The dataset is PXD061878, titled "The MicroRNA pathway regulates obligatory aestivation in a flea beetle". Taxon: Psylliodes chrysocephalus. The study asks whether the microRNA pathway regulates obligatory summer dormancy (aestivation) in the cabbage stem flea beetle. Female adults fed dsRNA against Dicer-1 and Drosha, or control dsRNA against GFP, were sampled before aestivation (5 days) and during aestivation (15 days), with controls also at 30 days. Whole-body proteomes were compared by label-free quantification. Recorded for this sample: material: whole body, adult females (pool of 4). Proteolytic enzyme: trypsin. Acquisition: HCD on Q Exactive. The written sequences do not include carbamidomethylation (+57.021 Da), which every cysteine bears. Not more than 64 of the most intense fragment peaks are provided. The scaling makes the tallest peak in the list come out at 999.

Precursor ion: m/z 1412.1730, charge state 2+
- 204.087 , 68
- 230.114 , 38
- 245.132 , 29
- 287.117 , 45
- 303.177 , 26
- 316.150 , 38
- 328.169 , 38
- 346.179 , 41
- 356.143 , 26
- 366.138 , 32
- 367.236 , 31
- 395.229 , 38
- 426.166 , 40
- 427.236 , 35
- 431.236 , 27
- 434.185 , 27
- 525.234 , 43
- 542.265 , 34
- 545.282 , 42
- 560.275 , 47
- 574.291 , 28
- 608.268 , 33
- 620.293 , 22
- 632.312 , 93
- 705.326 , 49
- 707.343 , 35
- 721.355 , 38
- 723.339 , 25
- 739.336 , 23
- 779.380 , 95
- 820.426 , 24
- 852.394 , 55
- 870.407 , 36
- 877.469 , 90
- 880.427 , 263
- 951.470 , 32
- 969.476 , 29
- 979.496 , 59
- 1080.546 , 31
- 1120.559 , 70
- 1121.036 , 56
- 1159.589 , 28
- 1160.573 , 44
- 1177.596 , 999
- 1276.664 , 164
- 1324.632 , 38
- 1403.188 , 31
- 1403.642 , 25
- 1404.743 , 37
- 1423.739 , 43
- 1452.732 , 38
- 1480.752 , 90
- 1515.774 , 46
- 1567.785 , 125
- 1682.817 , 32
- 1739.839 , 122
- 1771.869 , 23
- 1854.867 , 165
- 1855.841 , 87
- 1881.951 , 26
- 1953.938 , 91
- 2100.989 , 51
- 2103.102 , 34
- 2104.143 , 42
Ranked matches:
#1 LMTVDYFVDGDSGFVPTVTFSNQQR (confidence 99%)
Elemental formula: C126H187N31O41S
Matched intensity: 73%
Bond coverage: 21 of 24
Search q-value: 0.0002
Source protein: Uncharacterized protein (PSYICH_LOCUS3268, A0A9P0CLK8)
Location: 156-180
Precursor neutral mass: 2822.331 Da
Order not shown by the fragments: L1-M2, V4-D5, Q24-R25
Ion assignments: b2 (245.132), y2 (303.177), internal TVD (316.150), b3-H2O (328.169), b3 (346.179), internal DYF (426.166), b4-H2O (427.236), y3 (431.236), internal VDYF (525.234), b5-H2O (542.265), y4 (545.282), b5 (560.275), y5 (632.312), b6-H2O (705.326), b6 (723.339), y6 (779.380), b7-H2O (852.394), b7 (870.407), y7 (880.427), b8-H2O (951.470), b8 (969.476), y8 (979.496), y9 (1080.546), y10-H2O (1159.589), y10-NH3 (1160.573), y10 (1177.596), y11 (1276.664), y12 (1423.739), y13 (1480.752), y14 (1567.785), y15 (1682.817), y16 (1739.839), y17 (1854.867), y18 (1953.938), y19 (2100.989)